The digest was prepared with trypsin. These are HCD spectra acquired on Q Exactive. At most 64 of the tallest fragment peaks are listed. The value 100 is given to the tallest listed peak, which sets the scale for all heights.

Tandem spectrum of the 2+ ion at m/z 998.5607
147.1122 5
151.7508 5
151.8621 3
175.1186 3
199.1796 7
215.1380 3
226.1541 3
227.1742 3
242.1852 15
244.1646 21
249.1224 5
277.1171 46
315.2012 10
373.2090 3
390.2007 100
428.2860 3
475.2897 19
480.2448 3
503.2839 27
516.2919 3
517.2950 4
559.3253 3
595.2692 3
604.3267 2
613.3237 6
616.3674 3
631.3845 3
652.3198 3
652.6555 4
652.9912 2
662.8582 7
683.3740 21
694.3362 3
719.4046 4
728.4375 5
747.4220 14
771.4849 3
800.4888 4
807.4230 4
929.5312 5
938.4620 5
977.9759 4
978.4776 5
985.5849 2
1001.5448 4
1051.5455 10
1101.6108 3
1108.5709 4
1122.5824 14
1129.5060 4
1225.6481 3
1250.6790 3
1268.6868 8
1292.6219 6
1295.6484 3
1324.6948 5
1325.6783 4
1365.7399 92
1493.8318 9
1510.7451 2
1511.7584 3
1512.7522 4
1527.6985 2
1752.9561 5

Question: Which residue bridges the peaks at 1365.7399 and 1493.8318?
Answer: The gap is 128.0919, which matches lysine (K), residue mass 128.0950.

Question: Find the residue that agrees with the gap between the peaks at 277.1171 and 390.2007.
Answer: Observed difference: 113.0836. Matching residue: leucine or isoleucine (L/I). Residue mass: 113.0841.

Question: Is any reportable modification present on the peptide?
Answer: No reportable modification.

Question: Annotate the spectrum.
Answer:
- y1, 147.1122
- y2, 244.1646
- y3, 315.2012
- y4, 428.2860
- y5, 559.3253
- y7, 771.4849
- y12, 1268.6868
- y13, 1365.7399
- y13++, 683.3740
- y14, 1493.8318
- y14++, 747.4220
- b2, 277.1171
- b3, 390.2007
- b4, 503.2839
- b5, 631.3845
- b6, 728.4375
- b11, 1225.6481
- b11++, 613.3237
- b12++, 662.8582
- b13++, 719.4046
- b16, 1752.9561
- y2-H2O, 226.1541
- y12-H2O, 1250.6790
- a2, 249.1224
- a4, 475.2897
- int(LI-CO), 199.1796
- int(LI), 227.1742
- int(IK), 242.1852
- int(PPADV), 480.2448
- int(PPADVD), 595.2692

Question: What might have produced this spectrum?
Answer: FELIKPPADVDVLMIAPK, high